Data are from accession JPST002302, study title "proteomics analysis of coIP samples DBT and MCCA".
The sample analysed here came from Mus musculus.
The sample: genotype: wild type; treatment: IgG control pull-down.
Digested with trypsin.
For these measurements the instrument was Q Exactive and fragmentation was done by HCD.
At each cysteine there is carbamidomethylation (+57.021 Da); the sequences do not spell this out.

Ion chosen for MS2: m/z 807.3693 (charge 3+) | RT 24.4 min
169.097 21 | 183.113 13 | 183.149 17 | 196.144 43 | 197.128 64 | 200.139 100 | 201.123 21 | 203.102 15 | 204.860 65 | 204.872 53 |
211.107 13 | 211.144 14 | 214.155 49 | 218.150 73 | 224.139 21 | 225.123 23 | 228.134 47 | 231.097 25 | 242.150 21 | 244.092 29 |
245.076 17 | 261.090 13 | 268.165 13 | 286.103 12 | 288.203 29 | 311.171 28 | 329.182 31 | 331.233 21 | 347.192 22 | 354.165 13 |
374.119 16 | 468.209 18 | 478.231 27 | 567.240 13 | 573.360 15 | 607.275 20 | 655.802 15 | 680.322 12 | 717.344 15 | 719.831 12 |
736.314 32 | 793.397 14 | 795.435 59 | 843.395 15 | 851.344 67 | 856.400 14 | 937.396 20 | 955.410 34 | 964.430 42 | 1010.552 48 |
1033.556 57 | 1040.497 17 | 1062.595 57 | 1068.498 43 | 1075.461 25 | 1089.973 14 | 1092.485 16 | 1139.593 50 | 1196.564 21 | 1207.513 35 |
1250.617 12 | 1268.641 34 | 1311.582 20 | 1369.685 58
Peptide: QLEDERNSLQDQLDEEMEAK, 0.99
PTMs: none; Formula: C97H158N28O42S; Explained intensity: 43%; Cleavages seen: 10 of 19; From protein: Myosin-11 (Myh11, O08638); Taxon: Mus musculus; Order taken from the database: Q1-L2, E3-Q10, A19-K20
Explained peaks:
200.139 y2-H2O
201.123 y2-NH3
214.155 a2
218.150 y2
224.139 b2-H2O
225.123 b2-NH3
242.150 b2
329.182 y3-H2O
347.192 y3
354.165 b3-NH3
374.119 int. EDE
468.209 b4-H2O
478.231 y4
607.275 y5
655.802 b11-H2O++
719.831 b12-H2O++
736.314 y6
851.344 y7
955.410 b8-NH3
964.430 y8
1068.498 b9-NH3
1075.461 y9-NH3
1089.973 y18++
1092.485 y9
1207.513 y10
1311.582 b11-NH3